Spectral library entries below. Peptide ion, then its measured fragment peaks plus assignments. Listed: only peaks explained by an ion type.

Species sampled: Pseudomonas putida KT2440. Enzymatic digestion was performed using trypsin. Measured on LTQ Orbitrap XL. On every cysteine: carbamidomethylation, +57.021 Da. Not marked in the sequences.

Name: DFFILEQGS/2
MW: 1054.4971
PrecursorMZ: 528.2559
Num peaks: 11
84.045 8 imm(E-H2O)
86.097 100 imm(L/I)
101.071 8 imm(Q)
106.050 13 y1
120.081 82 imm(F)
145.060 7 y2-H2O
163.071 8 y2
235.108 42 a2
263.103 33 b2
273.118 7 y3-H2O
410.170 20 b3
Confidence in the match: 0.90